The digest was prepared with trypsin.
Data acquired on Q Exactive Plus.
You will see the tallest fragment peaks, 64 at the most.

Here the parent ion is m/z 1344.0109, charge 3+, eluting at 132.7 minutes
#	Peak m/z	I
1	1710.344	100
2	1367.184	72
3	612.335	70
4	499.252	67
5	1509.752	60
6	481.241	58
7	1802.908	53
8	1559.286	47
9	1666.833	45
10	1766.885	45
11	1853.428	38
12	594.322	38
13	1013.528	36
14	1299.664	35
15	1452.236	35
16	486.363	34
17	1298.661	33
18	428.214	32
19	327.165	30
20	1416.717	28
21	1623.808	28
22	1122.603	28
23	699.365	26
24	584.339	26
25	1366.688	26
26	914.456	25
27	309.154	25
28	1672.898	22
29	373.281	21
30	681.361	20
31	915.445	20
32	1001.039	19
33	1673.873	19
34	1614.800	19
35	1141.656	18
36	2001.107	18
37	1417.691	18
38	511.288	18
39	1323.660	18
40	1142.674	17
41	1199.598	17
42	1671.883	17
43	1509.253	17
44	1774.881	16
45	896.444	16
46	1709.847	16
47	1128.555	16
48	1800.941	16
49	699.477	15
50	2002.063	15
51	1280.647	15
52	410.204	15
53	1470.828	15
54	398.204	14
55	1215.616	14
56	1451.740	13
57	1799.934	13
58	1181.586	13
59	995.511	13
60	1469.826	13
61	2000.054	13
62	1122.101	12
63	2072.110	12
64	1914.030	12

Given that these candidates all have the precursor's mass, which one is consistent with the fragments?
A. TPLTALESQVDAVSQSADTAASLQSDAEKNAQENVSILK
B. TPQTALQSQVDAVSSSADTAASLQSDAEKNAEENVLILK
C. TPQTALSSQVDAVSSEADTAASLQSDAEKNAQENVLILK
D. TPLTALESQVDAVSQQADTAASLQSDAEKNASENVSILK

C
Totals of matched b and y ions: 2 for A, 16 for B, 23 for C and 3 for D.

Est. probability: 99%
Fragment annotation:
309.154  b3-H2O
327.165  b3
373.281  y3
398.204  PQTA internal
410.204  b4-H2O
428.214  b4
481.241  b5-H2O
486.363  y4
499.252  b5
511.288  PQTAL internal
584.339  a6
594.322  b6-H2O
612.335  b6
681.361  b7-H2O
699.365  b7
699.477  y6
896.444  b9-H2O
914.456  b9
995.511  b10-H2O
1013.528  b10
1122.101  y21(2+)
1122.603  y21(2+)+i
1128.555  b11
1141.656  y10
1181.586  b12-H2O
1199.598  b12
1280.647  b13-H2O
1298.661  b13
1299.664  b13+i
1366.688  y26(2+)
1367.184  y26(2+)+i
1451.740  y28(2+)
1452.236  y28(2+)+i
1469.826  y13
1470.828  y13+i
1509.253  y29(2+)
1671.883  y15
1672.898  y15+i
1709.847  y33(2+)
1799.934  y16
1800.941  y16+i
2000.054  y18